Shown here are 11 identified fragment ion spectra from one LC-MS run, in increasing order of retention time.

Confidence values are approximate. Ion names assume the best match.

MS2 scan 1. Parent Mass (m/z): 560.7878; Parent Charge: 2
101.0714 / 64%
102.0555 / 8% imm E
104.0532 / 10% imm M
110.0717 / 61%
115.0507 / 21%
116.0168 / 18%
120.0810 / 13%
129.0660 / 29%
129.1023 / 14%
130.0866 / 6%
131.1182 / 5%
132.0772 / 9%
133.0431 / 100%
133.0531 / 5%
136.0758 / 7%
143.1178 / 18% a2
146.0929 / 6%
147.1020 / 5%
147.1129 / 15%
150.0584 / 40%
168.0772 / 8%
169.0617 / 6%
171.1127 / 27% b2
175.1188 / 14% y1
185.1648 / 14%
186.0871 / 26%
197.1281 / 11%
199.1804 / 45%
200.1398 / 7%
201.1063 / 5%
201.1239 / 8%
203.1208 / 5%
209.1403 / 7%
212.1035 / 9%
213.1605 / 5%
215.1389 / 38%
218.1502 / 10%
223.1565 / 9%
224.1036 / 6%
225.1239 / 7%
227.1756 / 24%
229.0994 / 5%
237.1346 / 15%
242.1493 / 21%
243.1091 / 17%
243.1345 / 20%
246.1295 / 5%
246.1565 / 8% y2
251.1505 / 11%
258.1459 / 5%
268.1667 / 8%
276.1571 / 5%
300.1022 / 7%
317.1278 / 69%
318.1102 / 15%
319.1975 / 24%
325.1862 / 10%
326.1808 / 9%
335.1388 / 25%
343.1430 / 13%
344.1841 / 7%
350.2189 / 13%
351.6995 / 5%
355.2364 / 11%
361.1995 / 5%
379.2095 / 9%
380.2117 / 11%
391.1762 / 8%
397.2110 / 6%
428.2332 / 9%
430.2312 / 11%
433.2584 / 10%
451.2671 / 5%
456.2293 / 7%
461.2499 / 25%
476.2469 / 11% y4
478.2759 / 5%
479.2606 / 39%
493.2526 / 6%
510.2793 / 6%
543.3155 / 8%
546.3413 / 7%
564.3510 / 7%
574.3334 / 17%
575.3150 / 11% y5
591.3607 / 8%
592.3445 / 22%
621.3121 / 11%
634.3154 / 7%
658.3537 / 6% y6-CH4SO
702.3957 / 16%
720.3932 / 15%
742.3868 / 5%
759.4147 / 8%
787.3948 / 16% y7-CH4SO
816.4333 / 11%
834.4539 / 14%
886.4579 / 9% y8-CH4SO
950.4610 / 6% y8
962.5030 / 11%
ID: VAVEM[Oxidation]VTEAR [90%]
Error: +1.5 ppm

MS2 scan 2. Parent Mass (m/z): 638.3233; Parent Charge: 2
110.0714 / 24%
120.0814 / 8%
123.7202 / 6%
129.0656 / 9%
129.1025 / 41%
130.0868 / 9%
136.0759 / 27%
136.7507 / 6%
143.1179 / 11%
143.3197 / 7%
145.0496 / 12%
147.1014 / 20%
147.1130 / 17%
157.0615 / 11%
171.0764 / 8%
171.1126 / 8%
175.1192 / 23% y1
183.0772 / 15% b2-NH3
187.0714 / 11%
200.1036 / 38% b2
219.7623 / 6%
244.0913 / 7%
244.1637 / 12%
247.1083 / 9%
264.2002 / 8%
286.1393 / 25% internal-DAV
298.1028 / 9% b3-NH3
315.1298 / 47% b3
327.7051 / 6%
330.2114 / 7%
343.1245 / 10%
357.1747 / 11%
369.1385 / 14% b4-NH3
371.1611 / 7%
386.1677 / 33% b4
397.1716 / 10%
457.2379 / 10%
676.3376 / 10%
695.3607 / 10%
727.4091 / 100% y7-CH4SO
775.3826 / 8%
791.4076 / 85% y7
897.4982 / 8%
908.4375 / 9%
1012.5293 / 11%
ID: AQDAVPIGTM[Oxidation]TR [99%]
Error: +2.5 ppm

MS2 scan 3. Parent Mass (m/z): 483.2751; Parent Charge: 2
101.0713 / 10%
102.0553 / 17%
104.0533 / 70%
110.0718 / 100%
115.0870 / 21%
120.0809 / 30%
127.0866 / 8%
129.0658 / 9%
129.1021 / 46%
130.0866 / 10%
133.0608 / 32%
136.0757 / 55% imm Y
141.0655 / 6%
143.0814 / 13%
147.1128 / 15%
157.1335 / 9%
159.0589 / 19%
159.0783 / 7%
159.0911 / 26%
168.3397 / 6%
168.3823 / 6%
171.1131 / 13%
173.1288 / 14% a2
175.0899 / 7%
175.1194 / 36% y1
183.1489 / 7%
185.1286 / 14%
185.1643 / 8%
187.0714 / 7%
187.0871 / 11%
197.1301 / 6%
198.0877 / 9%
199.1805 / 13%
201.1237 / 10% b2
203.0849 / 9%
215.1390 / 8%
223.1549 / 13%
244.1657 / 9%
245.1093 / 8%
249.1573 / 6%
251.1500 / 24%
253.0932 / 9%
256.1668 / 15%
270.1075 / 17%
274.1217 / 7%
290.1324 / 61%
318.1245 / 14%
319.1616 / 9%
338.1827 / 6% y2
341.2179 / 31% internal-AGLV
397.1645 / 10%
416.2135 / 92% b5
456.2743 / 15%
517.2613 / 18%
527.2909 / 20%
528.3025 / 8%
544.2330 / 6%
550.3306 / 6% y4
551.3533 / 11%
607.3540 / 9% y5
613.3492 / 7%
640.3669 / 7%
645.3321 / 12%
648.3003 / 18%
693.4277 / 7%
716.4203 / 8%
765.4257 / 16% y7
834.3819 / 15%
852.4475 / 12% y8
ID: LSSAGLVYR [99%]
Error: +1.5 ppm
Another precursor seems to contribute: MWMTPGDK/2 at m/z 483.22, with y1 147.1128, b2 318.1245, y3 319.1616, y5 517.2613, y6 648.3003, y7 834.3819

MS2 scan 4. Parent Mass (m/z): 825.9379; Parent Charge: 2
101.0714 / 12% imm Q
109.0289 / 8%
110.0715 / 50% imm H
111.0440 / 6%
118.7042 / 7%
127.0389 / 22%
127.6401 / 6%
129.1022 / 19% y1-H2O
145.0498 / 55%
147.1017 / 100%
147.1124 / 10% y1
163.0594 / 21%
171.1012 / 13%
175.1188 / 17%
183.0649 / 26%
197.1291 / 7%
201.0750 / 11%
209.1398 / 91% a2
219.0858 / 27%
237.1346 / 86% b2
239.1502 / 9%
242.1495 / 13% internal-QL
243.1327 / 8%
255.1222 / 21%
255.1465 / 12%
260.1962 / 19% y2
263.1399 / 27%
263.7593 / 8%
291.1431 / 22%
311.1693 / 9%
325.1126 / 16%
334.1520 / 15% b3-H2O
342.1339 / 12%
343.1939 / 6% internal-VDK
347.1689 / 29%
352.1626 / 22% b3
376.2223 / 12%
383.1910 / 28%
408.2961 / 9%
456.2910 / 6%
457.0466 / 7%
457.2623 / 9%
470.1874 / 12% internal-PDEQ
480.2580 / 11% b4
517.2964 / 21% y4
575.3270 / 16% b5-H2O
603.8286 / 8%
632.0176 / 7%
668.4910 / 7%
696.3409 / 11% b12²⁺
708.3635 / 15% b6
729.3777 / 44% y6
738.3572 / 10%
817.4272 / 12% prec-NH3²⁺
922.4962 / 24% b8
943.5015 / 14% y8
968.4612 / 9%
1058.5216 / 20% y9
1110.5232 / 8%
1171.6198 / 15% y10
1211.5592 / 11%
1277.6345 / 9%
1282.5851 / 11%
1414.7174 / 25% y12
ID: HVDKLDTLPDEQLK [99%]
Error: -0.7 ppm

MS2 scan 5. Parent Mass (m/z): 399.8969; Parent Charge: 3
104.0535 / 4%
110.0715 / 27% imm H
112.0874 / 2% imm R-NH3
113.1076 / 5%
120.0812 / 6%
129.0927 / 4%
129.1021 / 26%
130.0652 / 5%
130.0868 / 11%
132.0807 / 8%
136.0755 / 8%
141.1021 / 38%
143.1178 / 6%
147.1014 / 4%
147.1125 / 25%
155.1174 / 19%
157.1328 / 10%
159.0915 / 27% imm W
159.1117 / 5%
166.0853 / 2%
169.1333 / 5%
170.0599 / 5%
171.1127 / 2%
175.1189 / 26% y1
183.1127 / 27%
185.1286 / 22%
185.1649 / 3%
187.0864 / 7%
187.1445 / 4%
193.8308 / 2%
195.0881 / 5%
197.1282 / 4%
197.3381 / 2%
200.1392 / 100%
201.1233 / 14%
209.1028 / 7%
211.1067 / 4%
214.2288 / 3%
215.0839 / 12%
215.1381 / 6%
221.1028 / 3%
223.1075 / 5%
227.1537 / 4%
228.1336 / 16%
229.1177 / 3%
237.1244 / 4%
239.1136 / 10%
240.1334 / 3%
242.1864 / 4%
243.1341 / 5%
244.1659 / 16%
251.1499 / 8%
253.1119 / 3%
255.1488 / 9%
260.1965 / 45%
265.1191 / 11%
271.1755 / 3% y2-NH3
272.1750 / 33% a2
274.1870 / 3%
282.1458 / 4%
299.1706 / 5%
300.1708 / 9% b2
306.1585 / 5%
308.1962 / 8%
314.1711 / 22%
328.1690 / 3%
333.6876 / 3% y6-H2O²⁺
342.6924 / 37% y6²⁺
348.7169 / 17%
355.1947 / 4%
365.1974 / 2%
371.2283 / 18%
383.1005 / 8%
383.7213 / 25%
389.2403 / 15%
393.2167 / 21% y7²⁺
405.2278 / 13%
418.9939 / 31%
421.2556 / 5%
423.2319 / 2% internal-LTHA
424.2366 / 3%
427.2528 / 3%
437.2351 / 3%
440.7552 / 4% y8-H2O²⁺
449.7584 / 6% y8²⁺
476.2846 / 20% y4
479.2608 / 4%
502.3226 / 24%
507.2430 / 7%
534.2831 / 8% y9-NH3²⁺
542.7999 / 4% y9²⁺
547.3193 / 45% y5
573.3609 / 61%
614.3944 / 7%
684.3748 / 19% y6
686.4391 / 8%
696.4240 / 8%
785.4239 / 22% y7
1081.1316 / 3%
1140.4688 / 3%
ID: IWLTHASTLR [99%]
Error: +1.9 ppm
Another precursor seems to contribute: NLALELK/2 at m/z 400.75, with y1 147.1125, b2 228.1336, y2 260.1965, b3 299.1706, y3 389.2403, y4 502.3226, y5 573.3609, y6 686.4391

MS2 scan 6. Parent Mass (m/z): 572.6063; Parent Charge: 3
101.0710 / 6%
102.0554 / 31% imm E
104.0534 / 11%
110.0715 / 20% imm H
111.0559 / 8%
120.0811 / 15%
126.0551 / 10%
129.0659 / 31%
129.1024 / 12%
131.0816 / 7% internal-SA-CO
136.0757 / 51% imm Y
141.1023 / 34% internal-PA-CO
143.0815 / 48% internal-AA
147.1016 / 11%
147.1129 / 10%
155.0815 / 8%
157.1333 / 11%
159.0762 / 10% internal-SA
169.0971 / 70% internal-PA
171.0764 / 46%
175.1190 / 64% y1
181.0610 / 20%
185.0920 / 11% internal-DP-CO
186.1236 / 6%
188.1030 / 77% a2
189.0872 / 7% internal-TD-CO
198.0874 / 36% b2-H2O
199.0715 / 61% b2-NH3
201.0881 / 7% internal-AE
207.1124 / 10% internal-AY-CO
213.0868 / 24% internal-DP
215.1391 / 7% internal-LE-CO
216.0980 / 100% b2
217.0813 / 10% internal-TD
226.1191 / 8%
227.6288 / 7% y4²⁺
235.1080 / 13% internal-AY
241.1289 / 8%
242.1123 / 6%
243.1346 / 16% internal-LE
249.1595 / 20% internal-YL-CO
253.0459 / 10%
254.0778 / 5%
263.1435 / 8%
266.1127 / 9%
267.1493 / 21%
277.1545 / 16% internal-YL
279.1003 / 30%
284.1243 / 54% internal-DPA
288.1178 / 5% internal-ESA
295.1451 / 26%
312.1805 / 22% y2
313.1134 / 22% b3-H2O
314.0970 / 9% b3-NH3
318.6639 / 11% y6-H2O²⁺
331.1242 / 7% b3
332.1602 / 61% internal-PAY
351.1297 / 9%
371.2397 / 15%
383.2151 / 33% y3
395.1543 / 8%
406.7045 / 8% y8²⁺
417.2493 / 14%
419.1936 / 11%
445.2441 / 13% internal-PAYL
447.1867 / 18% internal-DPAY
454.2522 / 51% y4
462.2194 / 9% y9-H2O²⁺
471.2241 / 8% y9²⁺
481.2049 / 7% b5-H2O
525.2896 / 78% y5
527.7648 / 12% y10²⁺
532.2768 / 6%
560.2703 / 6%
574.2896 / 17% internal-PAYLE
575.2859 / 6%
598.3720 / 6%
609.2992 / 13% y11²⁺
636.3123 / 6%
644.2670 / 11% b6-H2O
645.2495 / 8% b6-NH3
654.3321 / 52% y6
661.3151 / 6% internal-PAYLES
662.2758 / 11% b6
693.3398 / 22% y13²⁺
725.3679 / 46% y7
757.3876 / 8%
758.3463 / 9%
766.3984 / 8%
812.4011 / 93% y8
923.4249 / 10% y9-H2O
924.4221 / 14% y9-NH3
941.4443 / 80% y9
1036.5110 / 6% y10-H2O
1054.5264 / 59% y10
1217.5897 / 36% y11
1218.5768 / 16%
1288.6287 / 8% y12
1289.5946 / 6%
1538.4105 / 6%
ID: NTDPAYLESAEAAAHR [99%]
Error: +3.5 ppm

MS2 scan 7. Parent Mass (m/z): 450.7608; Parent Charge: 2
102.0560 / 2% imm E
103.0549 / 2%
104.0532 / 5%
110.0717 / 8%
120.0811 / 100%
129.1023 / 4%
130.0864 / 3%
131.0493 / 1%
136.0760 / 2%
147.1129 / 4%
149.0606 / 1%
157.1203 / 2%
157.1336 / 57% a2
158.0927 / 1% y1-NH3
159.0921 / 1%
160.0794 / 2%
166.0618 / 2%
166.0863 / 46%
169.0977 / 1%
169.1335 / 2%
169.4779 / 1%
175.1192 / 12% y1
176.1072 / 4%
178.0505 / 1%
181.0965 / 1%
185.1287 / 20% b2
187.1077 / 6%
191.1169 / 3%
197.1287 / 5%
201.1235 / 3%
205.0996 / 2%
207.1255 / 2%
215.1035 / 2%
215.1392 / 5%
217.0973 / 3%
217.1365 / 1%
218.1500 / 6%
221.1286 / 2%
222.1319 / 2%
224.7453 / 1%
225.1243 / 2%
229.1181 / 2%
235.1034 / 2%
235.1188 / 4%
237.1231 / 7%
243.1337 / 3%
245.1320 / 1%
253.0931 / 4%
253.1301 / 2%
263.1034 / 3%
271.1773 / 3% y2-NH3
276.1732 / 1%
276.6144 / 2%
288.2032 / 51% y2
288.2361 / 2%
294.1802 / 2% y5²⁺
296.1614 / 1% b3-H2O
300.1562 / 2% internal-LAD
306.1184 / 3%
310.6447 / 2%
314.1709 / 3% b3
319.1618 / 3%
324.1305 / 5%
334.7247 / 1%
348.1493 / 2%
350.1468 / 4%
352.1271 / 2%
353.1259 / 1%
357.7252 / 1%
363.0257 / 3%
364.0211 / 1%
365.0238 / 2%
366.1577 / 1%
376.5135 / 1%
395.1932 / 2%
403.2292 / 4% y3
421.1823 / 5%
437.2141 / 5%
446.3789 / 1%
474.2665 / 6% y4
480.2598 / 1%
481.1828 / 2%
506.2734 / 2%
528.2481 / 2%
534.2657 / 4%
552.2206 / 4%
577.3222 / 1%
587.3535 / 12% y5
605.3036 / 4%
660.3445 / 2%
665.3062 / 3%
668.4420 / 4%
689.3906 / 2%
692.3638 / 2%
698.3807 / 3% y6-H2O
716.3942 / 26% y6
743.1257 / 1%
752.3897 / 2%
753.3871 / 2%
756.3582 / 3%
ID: AIELADLR [99%]
Error: -0.6 ppm

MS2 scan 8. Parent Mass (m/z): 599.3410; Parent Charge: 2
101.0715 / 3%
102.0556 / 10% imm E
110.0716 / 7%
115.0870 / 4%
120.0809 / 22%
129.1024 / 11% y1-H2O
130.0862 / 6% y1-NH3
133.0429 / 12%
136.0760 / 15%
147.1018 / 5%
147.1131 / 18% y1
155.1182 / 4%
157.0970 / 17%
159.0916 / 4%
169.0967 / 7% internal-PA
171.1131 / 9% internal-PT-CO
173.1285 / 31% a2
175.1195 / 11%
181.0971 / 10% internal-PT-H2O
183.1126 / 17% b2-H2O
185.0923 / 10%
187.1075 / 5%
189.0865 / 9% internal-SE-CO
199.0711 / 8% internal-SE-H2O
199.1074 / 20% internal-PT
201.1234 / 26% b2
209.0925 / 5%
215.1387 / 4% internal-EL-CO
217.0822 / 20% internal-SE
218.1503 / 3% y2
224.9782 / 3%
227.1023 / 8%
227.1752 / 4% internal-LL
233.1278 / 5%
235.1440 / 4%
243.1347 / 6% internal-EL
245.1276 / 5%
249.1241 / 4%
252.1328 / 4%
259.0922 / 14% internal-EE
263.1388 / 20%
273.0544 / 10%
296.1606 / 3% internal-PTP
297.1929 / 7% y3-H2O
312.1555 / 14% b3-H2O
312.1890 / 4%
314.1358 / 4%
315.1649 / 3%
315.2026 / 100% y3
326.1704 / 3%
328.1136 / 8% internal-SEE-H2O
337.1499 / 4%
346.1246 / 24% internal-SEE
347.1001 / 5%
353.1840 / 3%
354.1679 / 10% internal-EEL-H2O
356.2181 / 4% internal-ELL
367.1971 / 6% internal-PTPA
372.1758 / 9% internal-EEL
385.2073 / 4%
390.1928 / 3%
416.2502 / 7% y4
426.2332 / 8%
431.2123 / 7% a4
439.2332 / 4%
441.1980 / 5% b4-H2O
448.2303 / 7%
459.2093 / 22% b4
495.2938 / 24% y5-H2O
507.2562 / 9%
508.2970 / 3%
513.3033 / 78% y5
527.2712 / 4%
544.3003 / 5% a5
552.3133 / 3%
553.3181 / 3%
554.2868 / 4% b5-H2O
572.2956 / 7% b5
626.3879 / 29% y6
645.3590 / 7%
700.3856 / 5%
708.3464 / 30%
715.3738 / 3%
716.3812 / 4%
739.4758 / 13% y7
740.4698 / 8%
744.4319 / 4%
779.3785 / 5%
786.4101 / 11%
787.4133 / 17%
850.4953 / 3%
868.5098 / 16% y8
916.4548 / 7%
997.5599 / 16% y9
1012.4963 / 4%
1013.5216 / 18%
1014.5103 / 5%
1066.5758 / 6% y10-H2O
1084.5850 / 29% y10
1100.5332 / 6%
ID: ISEELLPTPAK [99%]
Error: +1.8 ppm

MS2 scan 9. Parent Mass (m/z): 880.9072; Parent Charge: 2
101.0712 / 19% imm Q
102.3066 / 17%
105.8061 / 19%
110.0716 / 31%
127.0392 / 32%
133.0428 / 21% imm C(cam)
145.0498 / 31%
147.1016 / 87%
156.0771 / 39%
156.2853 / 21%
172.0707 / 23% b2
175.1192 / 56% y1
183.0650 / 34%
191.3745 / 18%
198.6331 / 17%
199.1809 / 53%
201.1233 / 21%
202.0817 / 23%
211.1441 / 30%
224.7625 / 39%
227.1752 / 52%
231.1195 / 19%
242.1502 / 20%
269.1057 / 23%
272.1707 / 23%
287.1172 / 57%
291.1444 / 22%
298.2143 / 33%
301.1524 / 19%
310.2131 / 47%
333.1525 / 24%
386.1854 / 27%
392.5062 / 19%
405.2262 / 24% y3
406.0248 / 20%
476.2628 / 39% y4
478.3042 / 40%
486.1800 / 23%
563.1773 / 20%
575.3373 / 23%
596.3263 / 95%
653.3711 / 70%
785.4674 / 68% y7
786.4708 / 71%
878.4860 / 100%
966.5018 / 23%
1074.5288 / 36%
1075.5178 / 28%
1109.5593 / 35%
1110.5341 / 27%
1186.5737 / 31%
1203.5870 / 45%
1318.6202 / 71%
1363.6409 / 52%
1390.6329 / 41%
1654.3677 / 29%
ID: GNNSADQC[Carbamidomethyl]EPIVAVMR [90%]
Error: +1.0 ppm

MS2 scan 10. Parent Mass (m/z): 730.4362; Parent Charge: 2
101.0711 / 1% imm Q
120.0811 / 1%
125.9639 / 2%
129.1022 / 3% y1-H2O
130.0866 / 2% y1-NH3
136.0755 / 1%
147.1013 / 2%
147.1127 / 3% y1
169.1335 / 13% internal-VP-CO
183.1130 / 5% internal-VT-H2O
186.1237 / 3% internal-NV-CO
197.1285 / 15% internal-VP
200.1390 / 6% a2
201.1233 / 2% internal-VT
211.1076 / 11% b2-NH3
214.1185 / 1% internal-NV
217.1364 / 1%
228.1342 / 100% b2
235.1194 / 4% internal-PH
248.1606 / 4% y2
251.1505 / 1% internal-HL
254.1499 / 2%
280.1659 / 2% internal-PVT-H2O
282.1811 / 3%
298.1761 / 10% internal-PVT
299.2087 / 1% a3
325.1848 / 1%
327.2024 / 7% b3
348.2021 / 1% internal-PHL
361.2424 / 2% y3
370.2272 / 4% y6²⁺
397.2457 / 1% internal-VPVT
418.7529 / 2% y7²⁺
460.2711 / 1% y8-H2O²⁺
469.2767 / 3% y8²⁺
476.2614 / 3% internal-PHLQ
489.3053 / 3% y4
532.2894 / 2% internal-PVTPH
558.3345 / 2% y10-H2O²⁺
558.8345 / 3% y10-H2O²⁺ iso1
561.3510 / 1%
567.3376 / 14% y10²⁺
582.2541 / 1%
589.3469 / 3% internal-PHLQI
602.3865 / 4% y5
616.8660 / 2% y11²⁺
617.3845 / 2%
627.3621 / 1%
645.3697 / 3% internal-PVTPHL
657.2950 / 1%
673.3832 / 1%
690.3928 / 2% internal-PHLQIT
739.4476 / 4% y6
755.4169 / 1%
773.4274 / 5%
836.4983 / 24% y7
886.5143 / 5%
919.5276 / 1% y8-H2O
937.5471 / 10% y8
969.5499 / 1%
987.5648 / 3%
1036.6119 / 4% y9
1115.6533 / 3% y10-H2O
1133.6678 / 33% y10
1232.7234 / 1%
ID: LNVPVTPHLQITK [99%]
Error: +1.4 ppm

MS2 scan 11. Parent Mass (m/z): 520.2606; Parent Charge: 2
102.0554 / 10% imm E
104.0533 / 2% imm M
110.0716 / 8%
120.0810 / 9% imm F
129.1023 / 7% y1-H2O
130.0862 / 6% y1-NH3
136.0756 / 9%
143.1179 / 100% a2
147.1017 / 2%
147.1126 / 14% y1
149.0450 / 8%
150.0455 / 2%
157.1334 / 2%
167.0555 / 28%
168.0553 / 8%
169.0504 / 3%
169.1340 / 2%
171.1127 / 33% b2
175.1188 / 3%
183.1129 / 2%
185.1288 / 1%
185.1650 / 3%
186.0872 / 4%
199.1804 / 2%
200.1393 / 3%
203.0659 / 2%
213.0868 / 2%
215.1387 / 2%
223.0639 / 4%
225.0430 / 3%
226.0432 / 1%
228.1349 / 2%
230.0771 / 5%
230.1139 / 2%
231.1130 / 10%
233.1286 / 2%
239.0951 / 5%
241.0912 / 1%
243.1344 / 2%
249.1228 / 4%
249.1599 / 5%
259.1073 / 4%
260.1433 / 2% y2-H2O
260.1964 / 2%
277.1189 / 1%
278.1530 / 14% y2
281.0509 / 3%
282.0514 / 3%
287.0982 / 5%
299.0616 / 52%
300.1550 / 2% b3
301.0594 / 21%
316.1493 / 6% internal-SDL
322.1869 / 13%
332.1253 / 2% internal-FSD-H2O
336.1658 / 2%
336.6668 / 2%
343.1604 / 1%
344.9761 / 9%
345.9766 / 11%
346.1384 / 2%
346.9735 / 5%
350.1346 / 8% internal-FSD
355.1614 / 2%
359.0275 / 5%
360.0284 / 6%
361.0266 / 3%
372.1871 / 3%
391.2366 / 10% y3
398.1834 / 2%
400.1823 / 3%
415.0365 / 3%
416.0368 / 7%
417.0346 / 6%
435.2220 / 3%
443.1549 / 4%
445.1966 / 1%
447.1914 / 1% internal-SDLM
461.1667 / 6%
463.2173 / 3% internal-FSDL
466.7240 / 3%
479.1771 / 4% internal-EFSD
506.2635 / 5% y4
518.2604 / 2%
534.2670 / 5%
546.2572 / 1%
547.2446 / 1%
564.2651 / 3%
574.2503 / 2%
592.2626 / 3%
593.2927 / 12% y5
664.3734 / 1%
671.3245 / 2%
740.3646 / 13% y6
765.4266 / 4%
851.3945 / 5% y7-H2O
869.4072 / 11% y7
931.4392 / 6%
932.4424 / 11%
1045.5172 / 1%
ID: GLEFSDLMK [99%]
Error: +1.0 ppm
Another precursor seems to contribute: IGDNIIPYHPDFR/3 at m/z 519.60, with y1 175.1188, y2 322.1869, b4 400.1823, y4 534.2670, y5 671.3245, y7 931.4392

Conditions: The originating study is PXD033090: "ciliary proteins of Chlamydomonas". The material is from Chlamydomonas reinhardtii. Cilia isolated by pH shock deciliation and sucrose gradient; RIPA lysis, acetone precipitation, reduction/alkylation, trypsin digestion in SDC; nano-LC C18 (EASY-nLC1200) on Q Exactive HF-X, DDA top 20 HCD; label-free quantification. Sample details: strain: 21gr (CC-1690, mt+); genotype: wild type; material: cilia. The protease used was trypsin. Note that fragmentation was by HCD.